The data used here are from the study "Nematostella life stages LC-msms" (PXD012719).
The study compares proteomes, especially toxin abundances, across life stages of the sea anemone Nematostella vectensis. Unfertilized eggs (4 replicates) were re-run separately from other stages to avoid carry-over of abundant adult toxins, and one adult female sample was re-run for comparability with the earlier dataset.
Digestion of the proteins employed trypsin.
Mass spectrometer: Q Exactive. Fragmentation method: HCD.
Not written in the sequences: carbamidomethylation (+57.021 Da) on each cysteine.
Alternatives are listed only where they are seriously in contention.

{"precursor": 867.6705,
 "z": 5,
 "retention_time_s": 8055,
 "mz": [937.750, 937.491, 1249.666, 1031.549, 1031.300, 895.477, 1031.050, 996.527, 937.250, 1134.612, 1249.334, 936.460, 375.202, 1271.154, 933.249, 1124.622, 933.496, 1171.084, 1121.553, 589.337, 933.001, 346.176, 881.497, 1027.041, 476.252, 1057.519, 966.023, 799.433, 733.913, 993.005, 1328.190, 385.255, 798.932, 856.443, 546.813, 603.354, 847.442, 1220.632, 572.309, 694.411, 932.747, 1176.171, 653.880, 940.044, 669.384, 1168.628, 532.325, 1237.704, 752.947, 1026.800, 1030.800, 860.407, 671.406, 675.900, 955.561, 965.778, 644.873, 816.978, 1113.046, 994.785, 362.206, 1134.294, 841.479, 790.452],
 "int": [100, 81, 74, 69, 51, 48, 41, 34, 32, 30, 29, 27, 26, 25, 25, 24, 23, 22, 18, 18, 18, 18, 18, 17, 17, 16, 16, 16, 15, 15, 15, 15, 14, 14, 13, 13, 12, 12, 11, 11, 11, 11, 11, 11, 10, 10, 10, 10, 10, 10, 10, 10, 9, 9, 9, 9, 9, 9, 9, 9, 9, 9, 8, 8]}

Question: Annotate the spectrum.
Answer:
- 346.18: PFT internal
- 362.21: b3
- 375.20: LFN internal
- 385.26: y3
- 476.25: b4
- 532.33: y4
- 572.31: b5-NH3
- 589.34: b5
- 669.38: y5
- 675.90: y11^2
- 798.93: y13^2
- 799.43: y13^2+i
- 847.44: y14-H2O^2
- 856.44: y14^2
- 895.48: y7
- 936.46: y15^2
- 993.01: y16^2
- 996.53: y8
- 1031.55: b9
- 1057.52: y17^2
- 1113.05: y18-NH3^2
- 1121.55: y18^2
- 1124.62: y9
- 1171.08: y19^2
- 1220.63: y20^2
- 1237.70: y10
- 1249.33: y32^3
- 1249.67: y32^3+i
- 1271.15: y21^2

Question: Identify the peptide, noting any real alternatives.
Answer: TLFNIPFTPKVTLAHLTVVQELCDMDLLKTPEHFPIR
Posterior probability: 0.99

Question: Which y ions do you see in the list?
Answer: y3, y4, y5, y7, y8, y9, y10, y11, y13, y14, y15, y16, y17, y18, y19, y20, y21 and y32.

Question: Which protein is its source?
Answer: Vitellogenin (NEMVEDRAFT_v1g205229, A7S177), residues 477 to 513.